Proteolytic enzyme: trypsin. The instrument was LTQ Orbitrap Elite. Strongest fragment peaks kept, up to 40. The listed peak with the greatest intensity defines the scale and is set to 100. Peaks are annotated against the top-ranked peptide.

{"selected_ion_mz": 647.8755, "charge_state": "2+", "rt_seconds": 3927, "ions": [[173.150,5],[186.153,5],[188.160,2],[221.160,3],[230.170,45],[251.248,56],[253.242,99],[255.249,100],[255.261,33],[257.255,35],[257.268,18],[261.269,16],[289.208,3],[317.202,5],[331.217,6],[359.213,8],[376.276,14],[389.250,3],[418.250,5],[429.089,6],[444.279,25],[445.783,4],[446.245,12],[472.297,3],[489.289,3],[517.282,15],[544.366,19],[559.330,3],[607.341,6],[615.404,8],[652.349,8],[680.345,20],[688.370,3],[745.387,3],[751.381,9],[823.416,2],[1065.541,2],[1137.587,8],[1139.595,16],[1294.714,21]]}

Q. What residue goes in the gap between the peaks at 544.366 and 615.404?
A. The separation is 71.038, consistent with alanine (A) at residue mass 71.037.

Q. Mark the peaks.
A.
| m/z | ion |
|---|---|
| 230.170 | whole tag |
| 680.345 | b4+ |
| 544.366 | y3+ |
| 517.282 | b3+ |
| 376.276 | y1+ |
| 446.245 | b2+ |
| 751.381 | b5+ |
| 652.349 | a4+ |
| 615.404 | y4+ |
| 418.250 | a2+ |
| 317.202 | b1+ |
| 489.289 | a3+ |
| 289.208 | a1+ |

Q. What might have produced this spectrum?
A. (+229.16)-SEAYAPAK(+229.16) (high, 99%)

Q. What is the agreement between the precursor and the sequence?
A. m/z calculated: 647.8740. Resulting error: +2.3 ppm.

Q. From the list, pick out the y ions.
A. y1, y3 and y4.